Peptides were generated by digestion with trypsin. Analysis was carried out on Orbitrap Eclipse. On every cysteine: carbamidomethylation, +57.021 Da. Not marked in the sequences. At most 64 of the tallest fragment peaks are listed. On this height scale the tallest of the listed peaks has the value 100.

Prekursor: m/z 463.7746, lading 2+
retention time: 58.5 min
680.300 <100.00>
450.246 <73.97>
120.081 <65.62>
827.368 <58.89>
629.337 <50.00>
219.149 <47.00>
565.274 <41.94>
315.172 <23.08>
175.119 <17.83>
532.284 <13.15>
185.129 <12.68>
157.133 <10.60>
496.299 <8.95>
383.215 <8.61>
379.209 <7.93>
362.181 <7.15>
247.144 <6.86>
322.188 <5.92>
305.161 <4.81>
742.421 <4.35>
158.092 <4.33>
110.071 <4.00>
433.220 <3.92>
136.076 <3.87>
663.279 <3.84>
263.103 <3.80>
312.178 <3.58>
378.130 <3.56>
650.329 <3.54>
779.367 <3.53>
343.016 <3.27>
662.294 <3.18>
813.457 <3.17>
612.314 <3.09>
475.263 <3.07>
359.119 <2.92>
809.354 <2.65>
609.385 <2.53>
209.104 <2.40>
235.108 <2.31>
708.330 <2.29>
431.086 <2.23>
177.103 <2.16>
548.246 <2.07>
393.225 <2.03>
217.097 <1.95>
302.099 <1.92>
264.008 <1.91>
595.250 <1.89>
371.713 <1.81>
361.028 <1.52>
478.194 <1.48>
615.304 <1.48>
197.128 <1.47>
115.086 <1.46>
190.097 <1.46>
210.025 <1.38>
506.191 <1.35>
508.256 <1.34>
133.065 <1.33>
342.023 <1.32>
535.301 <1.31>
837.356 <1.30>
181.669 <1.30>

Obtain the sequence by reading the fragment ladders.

For the precursor at m/z 463.7746 in charge state 2+, the neutral mass is 925.535 Da.

y ladder from the C-terminus, baseline water + proton = 19.018:
y1 175.119: +156.101 = R
y(n) 475.263: +300.144 = residues left unassigned
y(n) 532.284: +57.021 = G
y(n) 629.337: +97.053 = P
y(n) 742.421: +113.084 = L/I
y(n) 813.457: +71.036 = A
From: last y ion; to: whole peptide (MH+); difference: 113.08 = L/I

Result: LALPG[300.144 Da]R, incomplete where a mass is shown. L = Leu or Ile.

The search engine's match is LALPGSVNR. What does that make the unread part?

300.144 = SVN (calculated 300.143)
Calculated mass 925.535 Da; observed 925.535 Da.

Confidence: very strong, 99%
Peak identities: 175.119: y1, 475.263: y4, 532.284: y5, 629.337: y6, 315.172: y6++, 742.421: y7, 371.713: y7++, 813.457: y8, 185.129: b2, 158.092: y1-NH3, 612.314: y6-NH3, 157.133: a2
Probably mixed in: ALHAAADELLAHR, 3+, precursor 463.25. Ions: 312.178: y2, 322.188: b3, 383.215: y3, 393.225: b4, 496.299: y4, 535.301: b6, 609.385: y5, 650.329: b7, 779.367: b8